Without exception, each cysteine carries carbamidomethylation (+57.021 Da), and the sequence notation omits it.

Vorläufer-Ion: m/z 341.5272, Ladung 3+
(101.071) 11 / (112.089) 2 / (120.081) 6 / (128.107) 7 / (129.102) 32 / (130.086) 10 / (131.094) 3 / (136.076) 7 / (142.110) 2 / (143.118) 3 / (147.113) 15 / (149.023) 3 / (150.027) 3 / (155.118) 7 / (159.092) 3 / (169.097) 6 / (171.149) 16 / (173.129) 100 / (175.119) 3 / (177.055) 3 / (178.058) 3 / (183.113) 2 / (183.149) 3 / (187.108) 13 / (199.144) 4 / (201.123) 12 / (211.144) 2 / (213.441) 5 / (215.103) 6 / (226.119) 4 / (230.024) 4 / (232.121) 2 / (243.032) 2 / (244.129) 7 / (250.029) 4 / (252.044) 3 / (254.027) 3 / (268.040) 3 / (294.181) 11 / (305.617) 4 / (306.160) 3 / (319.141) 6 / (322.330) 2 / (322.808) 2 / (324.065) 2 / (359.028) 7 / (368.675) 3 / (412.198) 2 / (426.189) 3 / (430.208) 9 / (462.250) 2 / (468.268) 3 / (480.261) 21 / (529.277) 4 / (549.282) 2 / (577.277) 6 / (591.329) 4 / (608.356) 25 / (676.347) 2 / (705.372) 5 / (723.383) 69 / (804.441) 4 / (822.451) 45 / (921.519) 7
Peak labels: 147.11 -> y1+; 294.18 -> y2+; 480.26 -> y3+; 608.36 -> y4+; 723.38 -> y5+; 822.45 -> y6+; 921.52 -> y7+; 201.12 -> b2+; 129.10 -> y1-H2O+; 130.09 -> y1-NH3+; 462.25 -> y3-H2O+; 232.12 -> y3-NH3++; 591.33 -> y4-NH3+; 705.37 -> y5-H2O+; 804.44 -> y6-H2O+; 183.11 -> b2-H2O+; 173.13 -> a2+; 171.15 -> int VV-CO; 187.11 -> int VD-CO; 199.14 -> int VV; 215.10 -> int VD; 244.13 -> int DK; 430.21 -> int DKW; 529.28 -> int VDKW; 577.28 -> int DKWF; 120.08 -> imm. F; 159.09 -> imm. W
Match: TVVDKWFK 0.99
Modifications: none; Chemical formula: C50H75N11O12; Theoretical neutral mass: 1021.5597 Da; Bond coverage: 7 of 7; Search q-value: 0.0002; Protein match: Cystathionine beta-synthase (CBS, P35520); Location: 318-325; Neutral mass: 1021.560 Da

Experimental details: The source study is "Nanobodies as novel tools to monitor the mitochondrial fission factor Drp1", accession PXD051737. Organism of origin: Homo sapiens. Sample conditions: strain: HEK293; material: cell lysate pull-down (bound fraction); extract: nanotrap immunoprecipitation. Protein cleavage by trypsin. Spectrometer: Q Exactive HF. Fragments with a clear isotope pattern were recalculated as singly charged ions.